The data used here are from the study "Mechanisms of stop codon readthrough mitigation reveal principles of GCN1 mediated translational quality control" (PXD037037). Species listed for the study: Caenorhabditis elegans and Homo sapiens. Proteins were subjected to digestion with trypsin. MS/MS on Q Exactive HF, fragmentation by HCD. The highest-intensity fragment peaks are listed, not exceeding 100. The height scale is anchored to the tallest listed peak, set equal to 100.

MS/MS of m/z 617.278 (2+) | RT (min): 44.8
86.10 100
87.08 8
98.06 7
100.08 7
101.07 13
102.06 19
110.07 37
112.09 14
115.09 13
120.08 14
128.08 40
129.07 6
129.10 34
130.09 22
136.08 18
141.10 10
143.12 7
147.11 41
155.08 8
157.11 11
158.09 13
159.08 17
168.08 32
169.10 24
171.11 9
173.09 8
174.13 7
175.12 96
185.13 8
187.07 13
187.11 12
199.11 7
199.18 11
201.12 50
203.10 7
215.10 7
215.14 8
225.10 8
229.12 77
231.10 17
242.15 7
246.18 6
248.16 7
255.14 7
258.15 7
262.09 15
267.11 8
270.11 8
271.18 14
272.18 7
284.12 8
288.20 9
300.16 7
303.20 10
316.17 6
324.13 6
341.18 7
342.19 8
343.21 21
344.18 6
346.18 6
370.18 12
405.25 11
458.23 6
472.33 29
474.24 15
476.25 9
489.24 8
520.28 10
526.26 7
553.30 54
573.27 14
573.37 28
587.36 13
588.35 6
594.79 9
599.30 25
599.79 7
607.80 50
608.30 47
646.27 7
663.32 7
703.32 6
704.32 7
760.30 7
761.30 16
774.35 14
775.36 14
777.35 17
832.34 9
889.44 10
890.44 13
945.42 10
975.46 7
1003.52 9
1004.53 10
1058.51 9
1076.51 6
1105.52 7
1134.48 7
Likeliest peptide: VDDDDEEIGVK [strong]
Formula: C50H80N12O24
Calculated monoisotopic mass: 1232.5408 Da
Share of listed intensity explained: 16%
Protein: NUC153 domain-containing protein (CELE_F58B3.4, Q20969)
Organism: Caenorhabditis elegans
Residues the ladder does not order: D3-I8
Ion assignments: L/I immonium = 86.10 | y1 = 147.11 | y1-H2O = 129.10 | y1-NH3 = 130.09 | E immonium = 102.06 | a2 = 187.11 | y3 = 303.20 | y10 = 1134.48 | b2 = 215.10 | y2 = 246.18